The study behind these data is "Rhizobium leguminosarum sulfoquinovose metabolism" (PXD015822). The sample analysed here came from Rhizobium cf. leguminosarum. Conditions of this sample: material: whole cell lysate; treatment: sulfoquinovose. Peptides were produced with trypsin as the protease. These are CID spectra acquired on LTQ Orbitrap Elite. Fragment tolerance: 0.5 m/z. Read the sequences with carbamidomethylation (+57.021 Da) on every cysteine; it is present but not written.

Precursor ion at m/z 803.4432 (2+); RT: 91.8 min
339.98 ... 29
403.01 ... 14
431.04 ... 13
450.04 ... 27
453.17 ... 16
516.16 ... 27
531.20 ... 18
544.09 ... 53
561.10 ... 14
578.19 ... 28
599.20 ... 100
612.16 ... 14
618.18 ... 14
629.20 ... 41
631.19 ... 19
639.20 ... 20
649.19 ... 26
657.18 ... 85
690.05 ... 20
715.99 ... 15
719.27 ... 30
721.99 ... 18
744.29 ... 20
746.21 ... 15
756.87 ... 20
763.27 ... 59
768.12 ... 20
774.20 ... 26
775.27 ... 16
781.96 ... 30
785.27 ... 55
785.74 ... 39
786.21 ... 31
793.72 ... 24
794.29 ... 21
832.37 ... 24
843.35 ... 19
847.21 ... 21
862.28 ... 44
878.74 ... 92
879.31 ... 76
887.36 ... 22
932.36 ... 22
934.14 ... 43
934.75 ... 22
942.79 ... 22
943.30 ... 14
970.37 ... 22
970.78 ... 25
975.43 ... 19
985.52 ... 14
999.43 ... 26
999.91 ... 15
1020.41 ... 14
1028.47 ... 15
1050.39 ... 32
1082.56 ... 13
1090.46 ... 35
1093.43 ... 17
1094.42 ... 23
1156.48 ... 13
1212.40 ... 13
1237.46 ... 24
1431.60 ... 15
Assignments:
450.04: y3
516.16: b5
561.10: y4-17
578.19: y4
631.19: b6
649.19: y5
744.29: b7
746.21: y6-17
763.27: y6
794.29: precursor-18^2+
843.35: b8
862.28: y7
975.43: y8
1028.47: b10
1090.46: y9
1156.48: b11
1237.46: y10
1431.60: b13
Ranked matches:
- LIAAFDIVNAQFQR	99%
Mods: none | Elemental formula: C74H116N20O20 | Error: +2.7 ppm | Matched intensity: 25% | Order not shown by the fragments: L1-A4, F12-Q13